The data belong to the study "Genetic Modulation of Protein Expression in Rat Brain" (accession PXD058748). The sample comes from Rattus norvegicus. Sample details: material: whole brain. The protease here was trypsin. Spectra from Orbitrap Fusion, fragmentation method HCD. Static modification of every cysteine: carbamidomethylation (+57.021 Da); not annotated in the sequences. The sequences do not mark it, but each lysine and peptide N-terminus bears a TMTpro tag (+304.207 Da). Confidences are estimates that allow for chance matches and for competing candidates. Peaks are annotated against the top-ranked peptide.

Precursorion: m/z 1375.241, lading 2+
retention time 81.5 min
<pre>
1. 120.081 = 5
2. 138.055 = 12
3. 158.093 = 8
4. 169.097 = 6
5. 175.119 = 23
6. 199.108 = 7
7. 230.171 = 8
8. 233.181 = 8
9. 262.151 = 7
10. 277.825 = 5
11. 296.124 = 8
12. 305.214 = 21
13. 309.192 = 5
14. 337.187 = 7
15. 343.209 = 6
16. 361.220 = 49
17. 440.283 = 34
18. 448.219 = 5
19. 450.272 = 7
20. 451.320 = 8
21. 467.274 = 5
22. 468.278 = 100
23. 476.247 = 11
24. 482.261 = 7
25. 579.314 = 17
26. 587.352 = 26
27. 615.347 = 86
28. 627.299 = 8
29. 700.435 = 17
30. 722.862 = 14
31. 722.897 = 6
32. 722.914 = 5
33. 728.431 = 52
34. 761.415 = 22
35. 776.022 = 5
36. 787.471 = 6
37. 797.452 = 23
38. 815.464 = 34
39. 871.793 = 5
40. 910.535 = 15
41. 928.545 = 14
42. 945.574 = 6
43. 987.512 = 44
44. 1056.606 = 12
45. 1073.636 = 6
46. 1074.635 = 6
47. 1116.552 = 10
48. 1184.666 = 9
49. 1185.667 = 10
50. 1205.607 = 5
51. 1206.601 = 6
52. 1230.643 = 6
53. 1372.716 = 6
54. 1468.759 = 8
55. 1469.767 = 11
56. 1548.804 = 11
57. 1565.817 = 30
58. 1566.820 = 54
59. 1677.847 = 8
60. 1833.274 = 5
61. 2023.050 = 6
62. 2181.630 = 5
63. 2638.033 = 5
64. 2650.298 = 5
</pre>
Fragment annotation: 120.08 Imm-F, 158.09 y1-17, 169.10 PA internal, 175.12 y1, 262.15 y2, 305.21 tag ion, 337.19 PPAA internal, 343.21 y3-18, 361.22 y3, 440.28 a1, 450.27 PPAAL internal, 468.28 b1, 476.25 y4, 482.26 PAALE internal, 579.31 PPAALE internal, 587.35 a2, 615.35 b2, 627.30 PESVVD internal, 700.44 a3, 728.43 b3, 761.42 y7, 787.47 a4, 797.45 b4-18, 815.46 b4, 910.54 b5-18, 928.55 b5, 987.51 y9, 1056.61 b6, 1116.55 y10, 1184.67 b7, 1185.67 b7+i, 1468.76 y14, 1469.77 y14+i, 1548.80 y15-17, 1565.82 y15, 1566.82 y15+i
Leading candidate: YFISLQQPPAALEPESVVDVSR, high
Calculated mass: 2748.4659 Da
Matched intensity: 82%
Bond coverage: 15 of 21
Source protein: Ring finger protein 25 (Rnf25, A0ABK0LA20)
Protein positions: 257-278
Organism: Rattus norvegicus
Precursor neutral mass: 2748.467 Da